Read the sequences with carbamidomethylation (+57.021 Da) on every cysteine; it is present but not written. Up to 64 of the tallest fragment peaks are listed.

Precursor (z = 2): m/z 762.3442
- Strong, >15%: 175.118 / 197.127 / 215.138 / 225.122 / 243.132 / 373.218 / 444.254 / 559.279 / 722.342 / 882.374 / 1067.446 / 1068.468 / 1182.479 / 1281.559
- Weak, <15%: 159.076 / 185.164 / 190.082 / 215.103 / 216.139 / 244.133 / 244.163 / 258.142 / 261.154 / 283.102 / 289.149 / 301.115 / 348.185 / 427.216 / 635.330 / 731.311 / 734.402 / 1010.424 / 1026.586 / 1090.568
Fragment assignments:
m/z 175.118: y(1)
m/z 215.103: internal VD
m/z 215.138: a(2)
m/z 225.122: b(2)-H2O
m/z 243.132: b(2)
m/z 301.115: internal DGQ
m/z 373.218: y(3)
m/z 444.254: y(4)
m/z 559.279: y(5)
m/z 722.342: y(6)
m/z 882.374: y(7)
m/z 1010.424: y(8)
m/z 1067.446: y(9)
m/z 1182.479: y(10)
Interpretation: ELVDGQCYDAPTR - 99%
Chemical formula: C63H98N18O24S
Precursor error: +1.1 ppm
Intensity explained: 75%
Bond coverage: 10 of 12
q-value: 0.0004
Neutral mass: 1522.674 Da
Residues the ladder does not order: E1-L2, P11-T12

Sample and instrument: enzyme=trypsin. Instrument: Q Exactive.